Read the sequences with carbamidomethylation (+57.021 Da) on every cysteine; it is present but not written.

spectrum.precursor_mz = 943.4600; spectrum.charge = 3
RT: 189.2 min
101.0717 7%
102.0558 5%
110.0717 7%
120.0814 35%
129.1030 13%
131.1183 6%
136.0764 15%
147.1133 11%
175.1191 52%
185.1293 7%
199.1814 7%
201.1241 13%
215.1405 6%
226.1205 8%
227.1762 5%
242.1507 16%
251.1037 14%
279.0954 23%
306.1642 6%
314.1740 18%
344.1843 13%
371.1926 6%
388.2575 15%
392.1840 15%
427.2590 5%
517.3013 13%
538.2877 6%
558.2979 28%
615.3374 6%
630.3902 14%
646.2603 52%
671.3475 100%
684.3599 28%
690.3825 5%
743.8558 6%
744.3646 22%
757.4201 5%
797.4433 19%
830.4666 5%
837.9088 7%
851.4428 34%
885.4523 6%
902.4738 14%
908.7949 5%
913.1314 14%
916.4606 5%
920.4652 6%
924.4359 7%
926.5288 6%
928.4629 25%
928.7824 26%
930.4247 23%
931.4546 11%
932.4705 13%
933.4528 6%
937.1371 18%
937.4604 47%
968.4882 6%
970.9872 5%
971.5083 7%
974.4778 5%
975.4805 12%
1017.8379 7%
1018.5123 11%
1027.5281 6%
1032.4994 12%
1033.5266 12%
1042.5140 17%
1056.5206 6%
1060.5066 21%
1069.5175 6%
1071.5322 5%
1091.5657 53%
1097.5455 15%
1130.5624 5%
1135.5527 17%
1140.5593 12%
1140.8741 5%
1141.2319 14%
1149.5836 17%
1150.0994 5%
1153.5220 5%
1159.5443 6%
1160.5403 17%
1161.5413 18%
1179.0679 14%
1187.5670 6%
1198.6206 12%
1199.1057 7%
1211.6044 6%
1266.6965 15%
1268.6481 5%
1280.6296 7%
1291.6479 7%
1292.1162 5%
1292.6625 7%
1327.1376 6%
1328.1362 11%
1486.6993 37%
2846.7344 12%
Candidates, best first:
* CDRVDQLTAQLADLAARGEGESPQAR picked at isotope +1 (prob. 90%)
Formula: C114H191N39O43S; Calculated monoisotopic mass: 2826.3679 Da; Matched intensity: 47%; From protein: Vinculin (VCL, P18206); Residues: 545-570; Taxon: Homo sapiens; Residues whose order the peaks leave open: C1-D2, V4-D5, A9-Q10, L11-D13, L14-R17, G18-E19, G20-E21, P23-A25
Interpreted peaks: 101.0717 Imm-Q, 102.0558 Imm-E, 175.1191 y1+, 185.1293 int(LA), 215.1405 int(LT), 226.1205 int(PQ), 242.1507 int(QL), 371.1926 int(ADLA), 558.2979 y5+, 646.2603 b5+, 671.3475 y13++, 743.8558 b13++, 744.3646 y7+, 851.4428 y24+++, 920.4652 y18++, 930.4247 y9+, 937.1371 parent-H2O+++, 937.4604 parent-NH3+++, 970.9872 y19++, 1018.5123 y20-H2O++, 1027.5281 y20++, 1033.5266 b19-H2O++, 1042.5140 b19++, 1069.5175 y10-NH3+, 1091.5657 y21++, 1135.5527 b21++, 1140.5593 y11-NH3+, 1179.0679 b22++, 1187.5670 b10+, 1198.6206 y23++, 1327.1376 b25++, 1486.6993 b13+

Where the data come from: The sample is from Homo sapiens. Sample conditions: material: cells; extract: HLA class I bound peptides (immunoprecipitation); fraction: SCX fraction 2. Fragmentation type: HCD.